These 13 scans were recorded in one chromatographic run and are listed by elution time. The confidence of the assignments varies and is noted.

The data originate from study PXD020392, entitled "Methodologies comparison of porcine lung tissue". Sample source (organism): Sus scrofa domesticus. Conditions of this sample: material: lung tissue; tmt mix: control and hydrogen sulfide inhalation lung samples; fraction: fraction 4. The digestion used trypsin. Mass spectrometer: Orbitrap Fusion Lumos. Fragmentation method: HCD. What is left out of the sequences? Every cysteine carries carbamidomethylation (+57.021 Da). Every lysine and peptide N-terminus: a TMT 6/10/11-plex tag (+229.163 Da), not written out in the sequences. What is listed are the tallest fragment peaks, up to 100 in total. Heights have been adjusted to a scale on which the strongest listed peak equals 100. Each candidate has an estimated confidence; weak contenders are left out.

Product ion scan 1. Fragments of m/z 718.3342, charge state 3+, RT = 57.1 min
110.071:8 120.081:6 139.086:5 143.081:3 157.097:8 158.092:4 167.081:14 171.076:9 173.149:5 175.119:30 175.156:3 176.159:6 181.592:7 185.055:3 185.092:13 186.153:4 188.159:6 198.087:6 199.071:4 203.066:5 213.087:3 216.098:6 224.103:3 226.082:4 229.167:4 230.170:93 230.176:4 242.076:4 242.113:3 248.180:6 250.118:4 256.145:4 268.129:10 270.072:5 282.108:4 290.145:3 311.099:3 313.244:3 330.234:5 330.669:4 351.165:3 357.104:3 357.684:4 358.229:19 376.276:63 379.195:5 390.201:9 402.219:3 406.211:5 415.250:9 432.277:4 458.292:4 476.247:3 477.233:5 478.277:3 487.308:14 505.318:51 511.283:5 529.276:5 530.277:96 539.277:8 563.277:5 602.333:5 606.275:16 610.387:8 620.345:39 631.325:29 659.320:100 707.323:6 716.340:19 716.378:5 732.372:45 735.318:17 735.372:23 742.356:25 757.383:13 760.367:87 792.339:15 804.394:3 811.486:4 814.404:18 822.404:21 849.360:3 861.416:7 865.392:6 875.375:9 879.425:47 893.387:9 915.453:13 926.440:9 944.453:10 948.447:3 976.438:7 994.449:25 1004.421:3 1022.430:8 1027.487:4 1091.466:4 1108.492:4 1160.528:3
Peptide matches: {"CSEEGTENTTGPPSSVDR at M+1": "probable"}
Peak identities:
  175.119 y1+ +R
  290.145 y2+ +D
  476.247 y4+ +SV
  563.277 y5+ +S
  330.669 y6++ +P
  757.383 y7+ +P
  379.195 y7++
  814.404 y8+ +G
  915.453 y9+ +T
  390.201 b1+ +C
  477.233 b2+ +S
  606.275 b3+ +E
  735.318 b4+ +E
  792.339 b5+ +G
  893.387 b6+ +T
  1022.430 b7+ +E
  158.092 y1-NH3+
  875.375 b6-H2O+
  1004.421 b7-H2O+
  707.323 a4+
  865.392 a6+
  230.170 cleaved tag

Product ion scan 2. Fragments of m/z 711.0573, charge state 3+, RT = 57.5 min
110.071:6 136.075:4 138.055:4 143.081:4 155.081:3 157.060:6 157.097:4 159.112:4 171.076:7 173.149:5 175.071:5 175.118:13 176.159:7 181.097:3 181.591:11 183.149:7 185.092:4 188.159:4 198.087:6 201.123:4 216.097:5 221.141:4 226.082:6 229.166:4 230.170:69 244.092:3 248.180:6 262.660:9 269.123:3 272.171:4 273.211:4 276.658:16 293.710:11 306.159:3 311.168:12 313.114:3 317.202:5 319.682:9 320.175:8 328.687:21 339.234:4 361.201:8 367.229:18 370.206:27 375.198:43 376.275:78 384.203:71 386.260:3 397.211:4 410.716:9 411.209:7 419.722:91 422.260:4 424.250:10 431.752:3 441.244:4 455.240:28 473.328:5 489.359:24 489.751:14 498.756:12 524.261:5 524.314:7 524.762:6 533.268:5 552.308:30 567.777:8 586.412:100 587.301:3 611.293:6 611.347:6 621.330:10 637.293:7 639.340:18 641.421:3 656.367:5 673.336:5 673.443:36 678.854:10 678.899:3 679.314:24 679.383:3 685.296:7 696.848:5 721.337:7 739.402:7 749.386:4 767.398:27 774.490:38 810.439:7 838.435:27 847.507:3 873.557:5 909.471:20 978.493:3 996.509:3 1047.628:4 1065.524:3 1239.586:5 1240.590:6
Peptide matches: {"HGQSQAASSSSVTSPIK at M+1": "secure"}
Peak identities:
  376.275 y1+ +K
  489.359 y2+ +I
  586.412 y3+ +P
  293.710 y3++
  673.443 y4+ +S
  774.490 y5+ +T
  873.557 y6+ +V
  1047.628 y8+ +SS
  524.314 y8++
  611.347 y10++ +SS
  367.229 b1+ +H
  424.250 b2+ +G
  552.308 b3+ +Q
  276.658 b3++
  639.340 b4+ +S
  320.175 b4++
  767.398 b5+ +Q
  384.203 b5++
  838.435 b6+ +A
  419.722 b6++
  909.471 b7+ +A
  455.240 b7++
  996.509 b8+ +S
  498.756 b8++
  621.330 b4-H2O+
  311.168 b4-H2O++
  749.386 b5-H2O+
  375.198 b5-H2O++
  410.716 b6-H2O++
  411.209 b6-NH3++
  978.493 b8-H2O+
  489.751 b8-H2O++
  1065.524 b9-H2O+
  533.268 b9-H2O++
  1239.586 b11-H2O+
  339.234 a1+
  739.402 a5+
  810.439 a6+
  143.081 AA internal
  157.060 SS-H2O internal
  157.097 SP-CO internal
  175.071 SS internal
  185.092 SP internal
  198.087 QS-H2O internal
  201.123 VT internal
  216.097 QS internal
  110.071 imm(H)
  230.170 cleaved tag
  1240.590 b11-H2O+ isotope

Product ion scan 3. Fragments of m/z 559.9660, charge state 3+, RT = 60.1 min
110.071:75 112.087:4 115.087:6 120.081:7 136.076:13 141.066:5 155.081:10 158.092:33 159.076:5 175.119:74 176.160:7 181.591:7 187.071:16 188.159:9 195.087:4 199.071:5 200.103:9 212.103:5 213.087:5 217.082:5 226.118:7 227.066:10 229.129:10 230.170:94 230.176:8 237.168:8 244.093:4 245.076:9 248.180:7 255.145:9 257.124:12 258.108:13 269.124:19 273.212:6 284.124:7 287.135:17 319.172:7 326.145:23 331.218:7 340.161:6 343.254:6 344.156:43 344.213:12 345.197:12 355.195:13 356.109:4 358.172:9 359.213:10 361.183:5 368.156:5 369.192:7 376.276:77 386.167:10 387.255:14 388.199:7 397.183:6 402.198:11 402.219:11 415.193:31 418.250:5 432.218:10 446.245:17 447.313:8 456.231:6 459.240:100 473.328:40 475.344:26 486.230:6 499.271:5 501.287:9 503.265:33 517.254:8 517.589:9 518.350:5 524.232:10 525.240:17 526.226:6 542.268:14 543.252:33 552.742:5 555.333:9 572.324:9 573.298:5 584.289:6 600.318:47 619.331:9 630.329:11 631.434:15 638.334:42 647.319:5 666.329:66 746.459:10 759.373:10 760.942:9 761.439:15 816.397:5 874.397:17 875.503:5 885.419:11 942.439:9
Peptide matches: {"ESGYHEN(deam)GVVK": "secure"}
Peak identities:
  376.276 y1+ +K
  475.344 y2+ +V
  631.434 y4+ +GV
  746.459 y5+ +N(deam)
  875.503 y6+ +E
  359.213 b1+ +E
  446.245 b2+ +S
  503.265 b3+ +G
  666.329 b4+ +Y
  402.198 b5++ +H
  524.232 b7++ +EN(deam)
  552.742 b8++ +G
  331.218 a1+
  418.250 a2+
  638.334 a4+
  110.071 imm(H)
  136.076 imm(Y)
  230.170 cleaved tag

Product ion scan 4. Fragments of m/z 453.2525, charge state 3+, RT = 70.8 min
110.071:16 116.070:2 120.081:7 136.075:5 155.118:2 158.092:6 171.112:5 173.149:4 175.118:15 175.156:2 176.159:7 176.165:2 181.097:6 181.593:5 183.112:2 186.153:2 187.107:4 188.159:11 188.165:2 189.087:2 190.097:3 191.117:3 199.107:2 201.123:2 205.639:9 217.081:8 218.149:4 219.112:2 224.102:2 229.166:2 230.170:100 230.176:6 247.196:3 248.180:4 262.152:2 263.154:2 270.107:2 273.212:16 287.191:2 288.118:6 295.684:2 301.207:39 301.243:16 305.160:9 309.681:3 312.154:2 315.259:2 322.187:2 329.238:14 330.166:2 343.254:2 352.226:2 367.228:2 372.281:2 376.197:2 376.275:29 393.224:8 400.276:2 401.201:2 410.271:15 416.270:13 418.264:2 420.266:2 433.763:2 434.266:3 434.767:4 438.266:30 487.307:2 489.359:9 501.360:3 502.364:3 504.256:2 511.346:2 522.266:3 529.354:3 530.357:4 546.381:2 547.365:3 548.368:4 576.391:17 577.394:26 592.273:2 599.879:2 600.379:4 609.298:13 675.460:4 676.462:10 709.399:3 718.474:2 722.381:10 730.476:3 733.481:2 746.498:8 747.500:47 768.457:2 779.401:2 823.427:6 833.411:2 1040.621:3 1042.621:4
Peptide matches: {"AHPTLSEAFR": "secure"}
Peak identities:
  175.118 y1+ +R
  322.187 y2+ +F
  393.224 y3+ +A
  522.266 y4+ +E
  609.298 y5+ +S
  722.381 y6+ +L
  823.427 y7+ +T
  301.207 b1+ +A
  438.266 b2+ +H
  158.092 y1-NH3+
  305.160 y2-NH3+
  376.197 y3-NH3+
  504.256 y4-H2O+
  592.273 y5-NH3+
  309.681 b4-H2O++
  273.212 a1+
  410.271 a2+
  270.107 SEA-H2O internal
  288.118 SEA internal
  312.154 LSE-H2O internal
  330.166 LSE internal
  401.201 LSEA internal
  110.071 imm(H)
  120.081 imm(F)
  230.170 cleaved tag

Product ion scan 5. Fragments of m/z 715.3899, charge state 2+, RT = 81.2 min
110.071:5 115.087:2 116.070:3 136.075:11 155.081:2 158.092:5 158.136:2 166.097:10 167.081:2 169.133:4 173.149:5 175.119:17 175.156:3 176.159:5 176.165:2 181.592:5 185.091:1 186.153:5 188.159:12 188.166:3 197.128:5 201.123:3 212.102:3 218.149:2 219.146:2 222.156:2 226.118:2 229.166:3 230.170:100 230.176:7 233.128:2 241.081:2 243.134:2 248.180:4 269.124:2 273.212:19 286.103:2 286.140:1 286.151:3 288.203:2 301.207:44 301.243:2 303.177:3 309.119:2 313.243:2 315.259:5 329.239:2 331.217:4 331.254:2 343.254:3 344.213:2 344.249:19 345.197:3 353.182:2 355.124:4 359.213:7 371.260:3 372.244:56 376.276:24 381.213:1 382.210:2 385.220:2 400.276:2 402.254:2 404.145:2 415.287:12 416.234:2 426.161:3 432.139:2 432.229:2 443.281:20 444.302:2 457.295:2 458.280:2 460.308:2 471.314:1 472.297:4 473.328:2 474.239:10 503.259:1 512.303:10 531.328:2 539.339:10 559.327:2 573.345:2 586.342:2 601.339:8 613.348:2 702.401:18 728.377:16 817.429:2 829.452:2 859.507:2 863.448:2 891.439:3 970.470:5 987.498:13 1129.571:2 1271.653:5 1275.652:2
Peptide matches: {"AAAS(-h2o)TDYYK": "favoured", "AAAST(-h2o)DYYK": "outside chance"}
Peak identities (first sequence):
  376.276 y1+ +K
  539.339 y2+ +Y
  702.401 y3+ +Y
  817.429 y4+ +D
  987.498 y6+ +S(-h2o)T
  1129.571 y8+ +AA
  301.207 b1+ +A
  372.244 b2+ +A
  443.281 b3+ +A
  512.303 b4+ +S(-h2o)
  613.348 b5+ +T
  728.377 b6+ +D
  891.439 b7+ +Y
  970.470 y6-NH3+
  273.212 a1+
  344.249 a2+
  415.287 a3+
  863.448 a7+
  212.102 AAS(-h2o) internal
  286.103 S(-h2o)TD internal
  136.075 imm(Y)
  230.170 cleaved tag

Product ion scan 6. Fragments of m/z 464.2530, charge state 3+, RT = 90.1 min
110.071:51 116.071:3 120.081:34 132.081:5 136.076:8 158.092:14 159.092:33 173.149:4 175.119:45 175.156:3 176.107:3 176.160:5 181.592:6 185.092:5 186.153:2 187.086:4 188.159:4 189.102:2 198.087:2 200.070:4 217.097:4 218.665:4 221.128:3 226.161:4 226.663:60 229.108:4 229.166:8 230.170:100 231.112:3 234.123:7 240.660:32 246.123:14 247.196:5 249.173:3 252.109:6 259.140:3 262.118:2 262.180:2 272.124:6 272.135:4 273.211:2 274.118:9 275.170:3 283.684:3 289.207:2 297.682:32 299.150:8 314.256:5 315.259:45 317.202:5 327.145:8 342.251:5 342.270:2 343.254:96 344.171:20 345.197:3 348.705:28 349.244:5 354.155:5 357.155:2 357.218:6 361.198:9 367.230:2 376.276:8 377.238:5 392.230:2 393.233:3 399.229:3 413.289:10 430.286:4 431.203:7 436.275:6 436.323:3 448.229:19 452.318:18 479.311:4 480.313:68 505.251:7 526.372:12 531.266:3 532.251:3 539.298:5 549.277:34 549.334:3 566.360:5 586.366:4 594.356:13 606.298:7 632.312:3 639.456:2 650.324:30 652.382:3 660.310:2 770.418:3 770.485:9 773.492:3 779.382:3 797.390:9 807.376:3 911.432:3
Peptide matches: {"IHNFTTSWR": "secure"}
Peak identities:
  175.119 y1+ +R
  361.198 y2+ +W
  448.229 y3+ +S
  549.277 y4+ +T
  650.324 y5+ +T
  797.390 y6+ +F
  911.432 y7+ +N
  343.254 b1+ +I
  480.313 b2+ +H
  240.660 b2++
  594.356 b3+ +N
  297.682 b3++
  158.092 y1-NH3+
  344.171 y2-NH3+
  431.203 y3-NH3+
  531.266 y4-H2O+
  532.251 y4-NH3+
  632.312 y5-H2O+
  779.382 y6-H2O+
  315.259 a1+
  452.318 a2+
  566.360 a3+
  234.123 NF-CO internal
  246.123 SW-CO internal
  252.109 HN internal
  262.118 NF internal
  274.118 SW internal
  110.071 imm(H)
  120.081 imm(F)
  159.092 imm(W)
  230.170 cleaved tag

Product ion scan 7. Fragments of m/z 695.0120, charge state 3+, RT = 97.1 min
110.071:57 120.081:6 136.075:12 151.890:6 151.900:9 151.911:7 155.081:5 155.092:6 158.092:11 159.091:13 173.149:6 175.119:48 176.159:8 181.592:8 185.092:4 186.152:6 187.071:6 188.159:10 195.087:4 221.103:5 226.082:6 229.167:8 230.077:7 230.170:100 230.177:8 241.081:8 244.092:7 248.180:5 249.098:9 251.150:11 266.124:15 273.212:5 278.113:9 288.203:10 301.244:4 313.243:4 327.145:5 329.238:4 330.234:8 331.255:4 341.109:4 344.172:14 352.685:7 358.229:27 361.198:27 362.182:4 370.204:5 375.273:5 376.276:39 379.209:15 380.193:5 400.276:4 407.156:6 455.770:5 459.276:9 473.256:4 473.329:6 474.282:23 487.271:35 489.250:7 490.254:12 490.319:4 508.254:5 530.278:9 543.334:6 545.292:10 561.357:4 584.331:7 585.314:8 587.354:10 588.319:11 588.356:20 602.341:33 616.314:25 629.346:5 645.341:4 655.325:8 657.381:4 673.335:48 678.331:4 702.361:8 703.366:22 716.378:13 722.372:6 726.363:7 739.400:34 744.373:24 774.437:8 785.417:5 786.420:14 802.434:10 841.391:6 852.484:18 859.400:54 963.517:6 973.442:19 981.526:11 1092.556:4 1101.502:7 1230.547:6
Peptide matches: {"QEEGADNQELHQLWR at M+1": "secure"}
Peak identities:
  175.119 y1+ +R
  361.198 y2+ +W
  474.282 y3+ +L
  602.341 y4+ +Q
  739.400 y5+ +H
  370.204 y5++
  852.484 y6+ +L
  981.526 y7+ +E
  358.229 b1+ +Q
  487.271 b2+ +E
  616.314 b3+ +E
  673.335 b4+ +G
  744.373 b5+ +A
  859.400 b6+ +D
  973.442 b7+ +N
  1101.502 b8+ +Q
  1230.547 b9+ +E
  158.092 y1-NH3+
  344.172 y2-NH3+
  584.331 y4-H2O+
  585.314 y4-NH3+
  722.372 y5-NH3+
  963.517 y7-H2O+
  1092.556 y8-NH3+
  655.325 b4-H2O+
  726.363 b5-H2O+
  841.391 b6-H2O+
  330.234 a1+
  459.276 a2+
  588.319 a3+
  645.341 a4+
  716.378 a5+
  187.071 EG internal
  230.077 DN internal
  244.092 GAD internal
  251.150 LH internal
  266.124 HQ internal
  362.182 ELH-H2O internal
  379.209 LHQ internal
  380.193 ELH internal
  508.254 QELH internal
  110.071 imm(H)
  159.091 imm(W)
  230.170 cleaved tag

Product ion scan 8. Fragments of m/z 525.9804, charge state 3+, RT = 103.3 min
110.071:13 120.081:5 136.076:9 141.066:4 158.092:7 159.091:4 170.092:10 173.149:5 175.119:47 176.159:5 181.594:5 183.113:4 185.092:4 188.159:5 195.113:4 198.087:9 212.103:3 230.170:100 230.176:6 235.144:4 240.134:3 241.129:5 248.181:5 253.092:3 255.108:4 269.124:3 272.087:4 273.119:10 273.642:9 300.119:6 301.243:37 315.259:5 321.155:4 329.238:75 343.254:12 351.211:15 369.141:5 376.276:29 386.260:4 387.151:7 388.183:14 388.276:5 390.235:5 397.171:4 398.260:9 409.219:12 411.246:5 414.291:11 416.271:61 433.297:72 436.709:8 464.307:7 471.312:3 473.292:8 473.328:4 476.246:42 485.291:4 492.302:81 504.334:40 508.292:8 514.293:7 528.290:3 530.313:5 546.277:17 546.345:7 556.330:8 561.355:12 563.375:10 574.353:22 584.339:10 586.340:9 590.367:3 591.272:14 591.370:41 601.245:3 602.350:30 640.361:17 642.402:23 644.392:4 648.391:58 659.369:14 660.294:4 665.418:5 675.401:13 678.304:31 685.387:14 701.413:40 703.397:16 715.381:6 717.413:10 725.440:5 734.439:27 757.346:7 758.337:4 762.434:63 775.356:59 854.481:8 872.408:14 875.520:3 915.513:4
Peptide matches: {"VYVGNLGT(-h2o)GAGK": "probable"}
Peak identities:
  376.276 y1+ +K
  433.297 y2+ +G
  504.334 y3+ +A
  561.355 y4+ +G
  644.392 y5+ +T(-h2o)
  701.413 y6+ +G
  351.211 y6++
  329.238 b1+ +V
  492.302 b2+ +Y
  591.370 b3+ +V
  648.391 b4+ +G
  762.434 b5+ +N
  875.520 b6+ +L
  416.271 y2-NH3+
  915.513 b7-NH3+
  301.243 a1+
  464.307 a2+
  563.375 a3+
  734.439 a5+
  141.066 GT(-h2o) internal
  198.087 GT(-h2o)G internal
  212.103 T(-h2o)GA internal
  269.124 GT(-h2o)GA internal
  136.076 imm(Y)
  230.170 cleaved tag

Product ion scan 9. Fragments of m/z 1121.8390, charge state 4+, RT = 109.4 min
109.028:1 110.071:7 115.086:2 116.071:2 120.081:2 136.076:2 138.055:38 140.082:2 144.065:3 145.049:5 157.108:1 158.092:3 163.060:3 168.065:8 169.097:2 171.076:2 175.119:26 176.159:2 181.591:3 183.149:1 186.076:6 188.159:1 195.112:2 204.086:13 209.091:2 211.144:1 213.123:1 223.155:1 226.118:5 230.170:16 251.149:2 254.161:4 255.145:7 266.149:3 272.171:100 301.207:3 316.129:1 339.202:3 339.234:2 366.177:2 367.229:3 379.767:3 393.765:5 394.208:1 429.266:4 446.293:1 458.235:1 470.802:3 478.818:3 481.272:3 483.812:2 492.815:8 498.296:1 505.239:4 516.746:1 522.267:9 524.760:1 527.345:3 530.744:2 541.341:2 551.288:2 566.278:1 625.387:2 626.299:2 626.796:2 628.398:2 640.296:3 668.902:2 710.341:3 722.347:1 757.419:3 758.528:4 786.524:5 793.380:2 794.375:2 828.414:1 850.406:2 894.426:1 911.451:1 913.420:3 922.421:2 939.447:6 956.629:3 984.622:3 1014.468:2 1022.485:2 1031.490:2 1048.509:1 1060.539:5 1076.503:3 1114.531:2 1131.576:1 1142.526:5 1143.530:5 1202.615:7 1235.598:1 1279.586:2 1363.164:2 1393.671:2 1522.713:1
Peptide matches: {"AQKPTPPASPTPQPAPERPPSSPVYEDAAPLQAEPSYR at M+1": "probable"}
Peak identities:
  175.119 y1+ +R
  522.267 y4+ +PSY
  722.347 y6+ +AE
  850.406 y7+ +Q
  1060.539 y9+ +PL
  1131.576 y10+ +A
  1202.615 y11+ +A
  301.207 b1+ +A
  429.266 b2+ +Q
  786.524 b3+ +K
  393.765 b3++
  984.622 b5+ +PT
  492.815 b5++
  541.341 b6++ +P
  625.387 b8++ +PA
  668.902 b9++ +S
  157.108 y1-H2O+
  158.092 y1-NH3+
  505.239 y4-NH3+
  894.426 y16-H2O++
  483.812 b5-H2O++
  758.528 a3+
  956.629 a5+
  266.149 PPA internal
  339.202 PLQ internal
  394.208 PQPA internal
  136.076 imm(Y)
  230.170 cleaved tag

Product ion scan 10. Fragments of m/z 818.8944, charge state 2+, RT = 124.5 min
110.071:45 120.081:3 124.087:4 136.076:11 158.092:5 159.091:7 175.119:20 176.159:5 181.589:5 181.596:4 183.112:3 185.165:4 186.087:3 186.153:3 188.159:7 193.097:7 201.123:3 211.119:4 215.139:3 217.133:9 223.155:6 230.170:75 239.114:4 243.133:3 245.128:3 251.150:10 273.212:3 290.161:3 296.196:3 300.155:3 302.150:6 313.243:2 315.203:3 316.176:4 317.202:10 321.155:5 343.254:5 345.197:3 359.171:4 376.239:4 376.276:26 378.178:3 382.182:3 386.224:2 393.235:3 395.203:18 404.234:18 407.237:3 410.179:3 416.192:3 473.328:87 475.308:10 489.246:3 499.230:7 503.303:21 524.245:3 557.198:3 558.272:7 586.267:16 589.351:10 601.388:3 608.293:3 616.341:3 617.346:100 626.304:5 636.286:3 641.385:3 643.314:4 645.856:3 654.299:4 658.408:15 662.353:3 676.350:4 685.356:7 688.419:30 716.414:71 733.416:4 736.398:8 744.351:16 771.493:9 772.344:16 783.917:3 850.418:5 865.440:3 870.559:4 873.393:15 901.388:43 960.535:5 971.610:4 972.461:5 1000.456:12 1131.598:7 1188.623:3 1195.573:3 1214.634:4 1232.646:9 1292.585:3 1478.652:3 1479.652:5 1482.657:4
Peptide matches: {"DD(-h2o)GSWEVIEGYR": "probable"}
Peak identities:
  175.119 y1+ +R
  395.203 y3+ +GY
  524.245 y4+ +E
  736.398 y6+ +VI
  865.440 y7+ +E
  1195.573 y10+ +GSW
  1292.585 y11+ +D(-h2o)
  345.197 b1+ +D
  499.230 b3+ +D(-h2o)G
  586.267 b4+ +S
  772.344 b5+ +W
  901.388 b6+ +E
  1000.456 b7+ +V
  158.092 y1-NH3+
  321.155 y2-NH3+
  378.178 y3-NH3+
  317.202 a1+
  558.272 a4+
  744.351 a5+
  873.393 a6+
  972.461 a7+
  136.076 imm(Y)
  159.091 imm(W)
  230.170 cleaved tag

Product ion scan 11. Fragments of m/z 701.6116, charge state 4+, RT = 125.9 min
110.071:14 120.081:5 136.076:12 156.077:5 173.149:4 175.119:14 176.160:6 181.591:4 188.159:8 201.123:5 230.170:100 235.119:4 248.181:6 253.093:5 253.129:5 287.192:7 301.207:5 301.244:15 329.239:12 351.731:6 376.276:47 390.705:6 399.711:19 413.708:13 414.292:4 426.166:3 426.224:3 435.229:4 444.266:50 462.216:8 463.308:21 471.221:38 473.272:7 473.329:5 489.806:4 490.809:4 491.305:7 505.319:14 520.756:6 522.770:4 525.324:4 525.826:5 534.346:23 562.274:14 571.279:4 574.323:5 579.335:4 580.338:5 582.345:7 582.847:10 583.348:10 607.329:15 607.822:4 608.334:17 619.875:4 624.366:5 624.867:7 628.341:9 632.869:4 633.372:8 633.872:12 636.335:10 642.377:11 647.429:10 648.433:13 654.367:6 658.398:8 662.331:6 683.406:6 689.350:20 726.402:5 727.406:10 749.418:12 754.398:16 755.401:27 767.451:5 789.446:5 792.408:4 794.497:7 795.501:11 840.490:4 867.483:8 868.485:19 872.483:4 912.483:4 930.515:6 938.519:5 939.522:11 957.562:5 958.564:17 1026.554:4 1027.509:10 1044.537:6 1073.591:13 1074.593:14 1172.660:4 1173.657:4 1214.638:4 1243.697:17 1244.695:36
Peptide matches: {"ALCN(deam)HDVTVTAIGIGDM(ox)FHEK": "secure"}
Peak identities:
  376.276 y1+ +K
  505.319 y2+ +E
  642.377 y3+ +H
  789.446 y4+ +F
  301.207 b1+ +A
  414.292 b2+ +L
  574.323 b3+ +C
  689.350 b4+ +N(deam)
  413.708 b5++ +H
  471.221 b6++ +D
  520.756 b7++ +V
  571.279 b8++ +T
  624.366 y3-H2O+
  872.483 y5-CH4SO+
  1044.537 y7-CH4SO+
  1214.638 y9-CH4SO+
  462.216 b6-H2O++
  562.274 b8-H2O++
  662.331 b10-H2O++
  754.398 b12-H2O++
  110.071 imm(H)
  120.081 imm(F)
  230.170 cleaved tag

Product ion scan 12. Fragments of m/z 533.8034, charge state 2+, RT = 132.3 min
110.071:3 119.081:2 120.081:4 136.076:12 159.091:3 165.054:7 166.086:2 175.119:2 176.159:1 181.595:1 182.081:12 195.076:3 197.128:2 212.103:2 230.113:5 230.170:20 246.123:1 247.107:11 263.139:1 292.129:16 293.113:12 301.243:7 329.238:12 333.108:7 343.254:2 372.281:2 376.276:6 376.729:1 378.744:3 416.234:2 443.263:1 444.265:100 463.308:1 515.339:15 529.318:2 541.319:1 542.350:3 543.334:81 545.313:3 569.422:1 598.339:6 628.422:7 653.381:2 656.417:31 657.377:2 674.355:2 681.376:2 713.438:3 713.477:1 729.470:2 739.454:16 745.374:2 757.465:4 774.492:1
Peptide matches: {"VDVLTQY": "secure"}
Peak identities:
  182.081 y1+ +Y
  329.238 b1+ +V
  444.265 b2+ +D
  543.334 b3+ +V
  656.417 b4+ +L
  757.465 b5+ +T
  292.129 y2-H2O+
  293.113 y2-NH3+
  739.454 b5-H2O+
  301.243 a1+
  515.339 a3+
  628.422 a4+
  729.470 a5+
  212.103 TQ-H2O internal
  230.113 TQ internal
  136.076 imm(Y)
  230.170 cleaved tag

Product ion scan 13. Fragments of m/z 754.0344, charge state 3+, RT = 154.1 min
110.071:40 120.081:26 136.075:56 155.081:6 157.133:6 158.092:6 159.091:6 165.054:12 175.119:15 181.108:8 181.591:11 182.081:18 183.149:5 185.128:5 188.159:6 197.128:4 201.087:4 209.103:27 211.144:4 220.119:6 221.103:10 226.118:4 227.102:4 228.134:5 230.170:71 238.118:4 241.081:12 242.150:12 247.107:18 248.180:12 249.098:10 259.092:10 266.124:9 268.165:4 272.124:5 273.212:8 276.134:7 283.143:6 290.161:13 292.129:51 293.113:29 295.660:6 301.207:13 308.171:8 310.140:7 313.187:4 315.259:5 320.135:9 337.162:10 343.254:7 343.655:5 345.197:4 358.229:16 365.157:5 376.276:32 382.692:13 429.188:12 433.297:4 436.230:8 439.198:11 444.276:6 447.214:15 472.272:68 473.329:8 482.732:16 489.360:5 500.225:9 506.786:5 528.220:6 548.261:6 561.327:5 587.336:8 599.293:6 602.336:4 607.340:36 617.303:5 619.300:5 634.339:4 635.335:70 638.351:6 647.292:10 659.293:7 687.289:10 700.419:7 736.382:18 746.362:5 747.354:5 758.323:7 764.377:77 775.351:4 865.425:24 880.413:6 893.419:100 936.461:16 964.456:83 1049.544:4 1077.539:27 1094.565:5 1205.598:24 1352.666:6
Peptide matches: {"AGNYEEALQFYQHAVQY": "secure"}
Peak identities:
  182.081 y1+ +Y
  310.140 y2+ +Q
  617.303 y5+ +HAV
  301.207 b1+ +A
  358.229 b2+ +G
  472.272 b3+ +N
  635.335 b4+ +Y
  764.377 b5+ +E
  893.419 b6+ +E
  964.456 b7+ +A
  1077.539 b8+ +L
  1205.598 b9+ +Q
  1352.666 b10+ +F
  292.129 y2-H2O+
  293.113 y2-NH3+
  746.362 b5-H2O+
  747.354 b5-NH3+
  273.212 a1+
  444.276 a3+
  607.340 a4+
  736.382 a5+
  865.425 a6+
  936.461 a7+
  1049.544 a8+
  157.133 AL-CO internal
  181.108 HA-CO internal
  185.128 AL internal
  201.087 EA internal
  209.103 HA internal
  228.134 VQ internal
  241.081 EE-H2O internal
  242.150 LQ internal
  259.092 EE internal
  266.124 QH internal
  276.134 QF internal
  308.171 HAV internal
  313.187 ALQ internal
  337.162 QHA internal
  429.188 YQH internal
  436.230 QHAV internal
  439.198 QFY internal
  500.225 YQHA internal
  110.071 imm(H)
  120.081 imm(F)
  136.075 imm(Y)
  230.170 cleaved tag